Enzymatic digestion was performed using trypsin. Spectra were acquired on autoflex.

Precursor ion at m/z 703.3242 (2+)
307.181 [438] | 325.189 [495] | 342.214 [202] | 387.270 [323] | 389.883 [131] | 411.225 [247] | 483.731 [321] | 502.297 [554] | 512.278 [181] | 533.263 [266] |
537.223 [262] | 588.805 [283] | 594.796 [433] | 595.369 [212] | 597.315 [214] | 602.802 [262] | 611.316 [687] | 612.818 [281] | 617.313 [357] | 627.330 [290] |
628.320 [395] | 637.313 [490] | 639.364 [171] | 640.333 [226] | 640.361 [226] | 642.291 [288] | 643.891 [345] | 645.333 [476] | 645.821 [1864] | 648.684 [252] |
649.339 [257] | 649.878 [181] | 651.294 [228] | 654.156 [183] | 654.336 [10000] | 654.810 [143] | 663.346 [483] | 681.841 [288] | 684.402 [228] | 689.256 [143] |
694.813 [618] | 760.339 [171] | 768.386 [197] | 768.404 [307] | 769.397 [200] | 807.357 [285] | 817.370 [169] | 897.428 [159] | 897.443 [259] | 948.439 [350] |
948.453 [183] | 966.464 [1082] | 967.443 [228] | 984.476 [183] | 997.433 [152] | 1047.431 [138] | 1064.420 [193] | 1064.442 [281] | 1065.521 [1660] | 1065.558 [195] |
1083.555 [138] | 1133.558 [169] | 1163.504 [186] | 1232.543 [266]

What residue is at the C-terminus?
R (arginine).

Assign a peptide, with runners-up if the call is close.
  NKVS[Phospho]EEHDVLR 99%

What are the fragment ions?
{"b3-NH3": 325.189, "b3": 342.214, "y3": 387.270, "y8-H3PO4++": 483.731, "y4": 502.297, "y9-H3PO4++": 533.263, "y10-H3PO4++": 597.315, "y5": 639.364, "precursor-H3PO4++": 654.336, "precursor-NH3++": 694.813, "y6": 768.404, "y7": 897.443, "y8-H3PO4": 966.464, "y8-NH3": 1047.431, "y8": 1064.442, "y9-H3PO4": 1065.521, "b10-H3PO4": 1133.558, "y9": 1163.504}

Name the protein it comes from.
Hematopoietic lineage cell-specific protein (HCLS1, P14317), residues 59 to 69.